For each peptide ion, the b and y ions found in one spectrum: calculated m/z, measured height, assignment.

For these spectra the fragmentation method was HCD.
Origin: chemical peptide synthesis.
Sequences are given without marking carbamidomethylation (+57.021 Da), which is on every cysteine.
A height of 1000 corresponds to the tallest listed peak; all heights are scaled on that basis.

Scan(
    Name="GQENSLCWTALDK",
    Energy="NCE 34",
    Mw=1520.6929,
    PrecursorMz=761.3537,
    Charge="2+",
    peaks=[(1336.620, 382, "y(11)"), (1207.578, 530, "y(10)"), (1093.535, 586, "y(9)"), (1006.503, 470, "y(8)"), (893.419, 1000, "y(7)"), (733.388, 787, "y(6)"), (547.309, 765, "y(5)"), (447.213, 111, "y(7)++"), (446.261, 799, "y(4)"), (375.224, 312, "y(3)"), (315.130, 214, "b(3)"), (262.140, 734, "y(2)"), (186.087, 931, "b(2)"), (147.113, 801, "y(1)")]
)

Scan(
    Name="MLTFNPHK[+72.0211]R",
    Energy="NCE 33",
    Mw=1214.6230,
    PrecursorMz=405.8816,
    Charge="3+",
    peaks=[(971.506, 51, "y(7)"), (870.458, 198, "y(6)"), (723.390, 418, "y(5)"), (609.347, 1000, "y(4)"), (512.294, 294, "y(3)"), (375.235, 292, "y(2)"), (362.198, 46, "y(5)++"), (305.177, 399, "y(4)++"), (256.651, 215, "y(3)++"), (245.132, 52, "b(2)"), (175.119, 590, "y(1)")]
)

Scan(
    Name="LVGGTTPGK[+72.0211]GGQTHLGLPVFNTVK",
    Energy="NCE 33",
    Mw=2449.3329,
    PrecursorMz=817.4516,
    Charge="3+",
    peaks=[(1922.049, 31, "y(18)"), (1567.859, 114, "y(15)"), (1510.838, 53, "y(14)"), (1325.758, 72, "y(12)"), (1224.710, 118, "y(11)"), (1119.598, 359, "y(22)++"), (1087.651, 197, "y(10)"), (1062.576, 41, "y(20)++"), (1012.052, 127, "y(19)++"), (974.567, 387, "y(9)"), (961.528, 1000, "y(18)++"), (917.545, 47, "y(8)"), (913.002, 139, "y(17)++"), (884.491, 49, "y(16)++"), (804.461, 542, "y(7)"), (784.433, 106, "y(15)++"), (608.340, 181, "y(5)"), (461.272, 130, "y(4)"), (428.250, 53, "b(5)"), (402.734, 26, "y(7)++"), (347.229, 91, "y(3)"), (327.203, 74, "b(4)"), (270.181, 53, "b(3)"), (246.181, 92, "y(2)"), (213.160, 315, "b(2)"), (147.113, 149, "y(1)")]
)

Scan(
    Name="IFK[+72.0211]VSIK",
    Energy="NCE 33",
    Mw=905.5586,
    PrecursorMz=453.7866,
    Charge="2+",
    peaks=[(793.482, 1000, "y(6)"), (646.413, 941, "y(5)"), (461.276, 100, "b(3)"), (446.297, 428, "y(4)"), (397.245, 87, "y(6)++"), (347.229, 535, "y(3)"), (261.160, 80, "b(2)"), (260.197, 130, "y(2)"), (147.113, 361, "y(1)")]
)

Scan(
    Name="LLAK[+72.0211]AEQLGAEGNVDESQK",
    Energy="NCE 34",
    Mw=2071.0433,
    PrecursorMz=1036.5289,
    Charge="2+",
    peaks=[(1574.729, 203, "y(15)"), (1503.692, 140, "y(14)"), (1374.650, 64, "y(13)"), (1246.591, 431, "y(12)"), (1133.507, 1000, "y(11)"), (1076.485, 189, "y(10)"), (1005.448, 289, "y(9)"), (939.551, 49, "b(8)"), (876.406, 401, "y(8)"), (826.467, 82, "b(7)"), (819.384, 91, "y(7)"), (705.341, 168, "y(6)"), (698.408, 84, "b(6)"), (606.273, 268, "y(5)"), (569.366, 152, "b(5)"), (498.329, 115, "b(4)"), (491.246, 277, "y(4)"), (362.203, 281, "y(3)"), (298.213, 116, "b(3)"), (275.171, 99, "y(2)"), (227.175, 323, "b(2)"), (147.113, 142, "y(1)")]
)

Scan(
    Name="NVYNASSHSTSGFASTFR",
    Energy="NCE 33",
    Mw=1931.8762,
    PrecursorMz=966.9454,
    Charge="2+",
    peaks=[(1556.709, 282, "y(15)"), (1371.629, 461, "y(13)"), (1284.597, 289, "y(12)"), (1197.565, 391, "y(11)"), (1060.506, 724, "y(10)"), (973.474, 287, "y(9)"), (872.426, 363, "y(8)"), (785.394, 300, "y(7)"), (581.304, 164, "y(5)"), (562.262, 220, "b(5)"), (510.267, 219, "y(4)"), (377.182, 414, "b(3)"), (214.119, 1000, "b(2)"), (175.119, 636, "y(1)")]
)

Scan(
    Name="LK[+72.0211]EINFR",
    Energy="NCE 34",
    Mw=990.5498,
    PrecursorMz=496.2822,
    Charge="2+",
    peaks=[(878.473, 463, "y(6)"), (678.357, 1000, "y(5)"), (549.314, 292, "y(4)"), (443.250, 63, "b(3)"), (439.740, 52, "y(6)++"), (436.230, 124, "y(3)"), (409.226, 4, "b(6)++"), (322.187, 44, "y(2)"), (314.207, 142, "b(2)"), (175.119, 123, "y(1)")]
)

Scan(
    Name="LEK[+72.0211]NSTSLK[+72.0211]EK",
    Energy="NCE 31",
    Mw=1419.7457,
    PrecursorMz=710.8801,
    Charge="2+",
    peaks=[(1307.669, 49, "y(10)"), (1178.626, 407, "y(9)"), (1145.605, 36, "b(9)"), (978.510, 1000, "y(8)"), (945.489, 30, "b(8)"), (864.467, 777, "y(7)"), (832.405, 38, "b(7)"), (777.435, 506, "y(6)"), (745.373, 12, "b(6)"), (676.388, 301, "y(5)"), (654.338, 22, "y(10)++"), (644.325, 27, "b(5)"), (589.817, 260, "y(9)++"), (589.356, 261, "y(4)"), (557.293, 93, "b(4)"), (476.271, 388, "y(3)"), (443.250, 472, "b(3)"), (416.706, 12, "b(7)++"), (276.155, 225, "y(2)"), (243.134, 448, "b(2)"), (147.113, 224, "y(1)")]
)

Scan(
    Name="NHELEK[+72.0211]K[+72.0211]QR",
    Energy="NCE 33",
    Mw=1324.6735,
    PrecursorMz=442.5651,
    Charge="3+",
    peaks=[(823.394, 127, "b(6)"), (703.410, 291, "y(4)"), (623.278, 243, "b(5)"), (503.294, 1000, "y(3)"), (494.236, 313, "b(4)"), (381.152, 871, "b(3)"), (352.208, 60, "y(4)++"), (303.178, 917, "y(2)"), (252.109, 652, "b(2)"), (175.119, 688, "y(1)")]
)

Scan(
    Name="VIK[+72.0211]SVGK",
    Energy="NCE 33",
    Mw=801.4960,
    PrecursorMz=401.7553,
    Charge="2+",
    peaks=[(656.398, 75, "b(6)"), (500.308, 382, "b(4)"), (413.276, 79, "b(3)"), (300.192, 690, "b(5)++"), (213.160, 198, "b(2)"), (204.134, 78, "y(2)"), (147.113, 1000, "y(1)")]
)

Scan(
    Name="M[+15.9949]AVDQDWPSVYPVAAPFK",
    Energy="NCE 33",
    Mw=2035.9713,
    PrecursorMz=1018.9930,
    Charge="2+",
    peaks=[(1361.725, 160, "y(12)"), (1175.646, 1000, "y(11)"), (892.493, 304, "y(8)"), (729.429, 618, "y(7)"), (676.261, 235, "b(6)"), (533.308, 270, "y(5)"), (462.271, 383, "y(4)"), (433.175, 159, "b(4)"), (391.234, 589, "y(3)"), (318.148, 717, "b(3)"), (294.181, 277, "y(2)"), (219.080, 392, "b(2)"), (147.113, 420, "y(1)")]
)

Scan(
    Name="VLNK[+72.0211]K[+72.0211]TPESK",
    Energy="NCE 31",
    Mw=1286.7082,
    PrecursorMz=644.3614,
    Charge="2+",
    peaks=[(1188.647, 76, "y(9)"), (1141.610, 7, "b(9)"), (1075.563, 599, "y(8)"), (1054.578, 5, "b(8)"), (961.520, 288, "y(7)"), (925.535, 7, "b(7)"), (828.483, 53, "b(6)"), (761.404, 532, "y(6)"), (727.435, 70, "b(5)"), (594.827, 95, "y(9)++"), (571.309, 2, "b(9)++"), (561.288, 583, "y(5)"), (538.285, 167, "y(8)++"), (527.319, 121, "b(4)"), (481.264, 124, "y(7)++"), (463.271, 44, "b(7)++"), (460.240, 1000, "y(4)"), (381.206, 9, "y(6)++"), (363.187, 55, "y(3)"), (327.203, 138, "b(3)"), (234.145, 375, "y(2)"), (213.160, 452, "b(2)"), (147.113, 247, "y(1)")]
)

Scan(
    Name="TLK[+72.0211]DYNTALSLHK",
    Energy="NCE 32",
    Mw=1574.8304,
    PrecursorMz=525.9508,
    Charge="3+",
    peaks=[(1046.563, 19, "y(9)"), (979.473, 93, "b(8)"), (908.436, 24, "b(7)"), (883.500, 89, "y(8)"), (807.388, 256, "b(6)"), (769.457, 86, "y(7)"), (681.357, 319, "y(11)++"), (668.409, 403, "y(6)"), (597.372, 1000, "y(5)"), (590.298, 25, "b(10)++"), (530.282, 96, "b(4)"), (484.288, 688, "y(4)"), (454.722, 106, "b(7)++"), (415.255, 252, "b(3)"), (397.256, 223, "y(3)"), (347.176, 70, "b(5)++"), (299.190, 125, "y(5)++"), (284.172, 755, "y(2)"), (242.648, 18, "y(4)++"), (215.139, 517, "b(2)"), (147.113, 822, "y(1)")]
)

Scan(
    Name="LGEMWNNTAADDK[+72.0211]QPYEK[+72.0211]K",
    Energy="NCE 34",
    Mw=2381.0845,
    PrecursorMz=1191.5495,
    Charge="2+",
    peaks=[(1765.824, 29, "y(14)"), (1651.781, 28, "y(13)"), (1537.738, 49, "y(12)"), (1436.690, 112, "y(11)"), (1365.653, 104, "y(10)"), (1294.616, 79, "y(9)"), (1179.589, 65, "y(8)"), (1118.497, 8, "b(18)++"), (1064.562, 70, "y(7)"), (946.409, 7, "b(8)"), (872.386, 9, "b(15)++"), (864.446, 33, "y(6)"), (845.361, 17, "b(7)"), (736.388, 1000, "y(5)"), (731.318, 37, "b(6)"), (639.335, 66, "y(4)"), (617.275, 47, "b(5)"), (476.271, 135, "y(3)"), (431.196, 38, "b(4)"), (347.229, 390, "y(2)"), (300.155, 275, "b(3)"), (171.113, 93, "b(2)"), (147.113, 34, "y(1)")]
)